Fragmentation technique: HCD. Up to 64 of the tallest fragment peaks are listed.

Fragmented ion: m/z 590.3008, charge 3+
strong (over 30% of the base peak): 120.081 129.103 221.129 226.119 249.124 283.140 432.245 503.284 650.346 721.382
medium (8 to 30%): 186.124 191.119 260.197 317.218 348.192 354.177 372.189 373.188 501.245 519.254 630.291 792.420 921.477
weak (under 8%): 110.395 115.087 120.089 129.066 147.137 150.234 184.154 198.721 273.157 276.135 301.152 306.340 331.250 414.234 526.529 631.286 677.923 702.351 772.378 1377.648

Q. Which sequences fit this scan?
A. TFVPQFQEAAFAN(deam)GKL, probability 0.99

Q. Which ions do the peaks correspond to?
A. immonium F = 120.081; int. GK = 186.124; a2 = 221.129; int. PQ = 226.119; b2 = 249.124; y2 = 260.197; int. QF = 276.135; int. N(deam)GK = 301.152; y3 = 317.218; b3 = 348.192; int. AN(deam)GK = 372.189; int. PQF = 373.188; y4-18 = 414.234; y4 = 432.245; int. PQFQ = 501.245; y5 = 503.284; int. PQFQE = 630.291; y6 = 650.346; b6-18 = 702.351; y7 = 721.382; y8 = 792.420; y9 = 921.477

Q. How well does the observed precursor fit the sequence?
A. Theoretical m/z = 590.3017, thus error = -1.5 ppm.

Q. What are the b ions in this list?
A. b2 and b3.